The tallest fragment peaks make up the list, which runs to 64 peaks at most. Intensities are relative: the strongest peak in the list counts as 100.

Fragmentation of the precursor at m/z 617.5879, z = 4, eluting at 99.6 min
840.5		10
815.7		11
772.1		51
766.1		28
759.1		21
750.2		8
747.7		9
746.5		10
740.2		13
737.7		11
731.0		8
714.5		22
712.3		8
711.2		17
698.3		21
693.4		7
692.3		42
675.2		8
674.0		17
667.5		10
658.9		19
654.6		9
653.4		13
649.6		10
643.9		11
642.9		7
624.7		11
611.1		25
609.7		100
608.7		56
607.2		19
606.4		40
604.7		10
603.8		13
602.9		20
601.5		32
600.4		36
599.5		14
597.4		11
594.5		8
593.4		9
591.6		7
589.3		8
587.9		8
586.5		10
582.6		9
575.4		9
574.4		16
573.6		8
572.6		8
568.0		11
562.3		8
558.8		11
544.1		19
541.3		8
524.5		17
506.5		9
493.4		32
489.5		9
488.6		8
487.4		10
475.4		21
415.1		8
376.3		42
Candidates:
1. (tmt)-ALSSSADDASLVNASISSSVK(tmt) - high
Calculated mass: 2466.3219 Da
Precursor error: +0.2 ppm
Explained intensity: 16%
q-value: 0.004
Taxon: Homo sapiens
Neutral mass: 2466.322 Da
Residues whose order the peaks leave open: A1-A9, A14-S17
Peak annotations:
m/z 376.3: y1
m/z 475.4: y2
m/z 562.3: y3
m/z 568.0: b10²⁺
m/z 611.1: y10²⁺
m/z 649.6: y4
m/z 667.5: y11²⁺
m/z 674.0: b12²⁺
m/z 711.2: y12²⁺
m/z 731.0: b13²⁺
m/z 746.5: b6 or y13²⁺

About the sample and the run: Origin (species): Homo sapiens. Sample details: material: GFP-trap pulldown from cultured cells; treatment: GFP-trap pull-down; method: TMT 10plex, high-pH fractionated, SPS-MS3, Proteome Discoverer result file. For digestion, trypsin was used. Dissociation method: CID. Fragment tolerance: 0.5 m/z.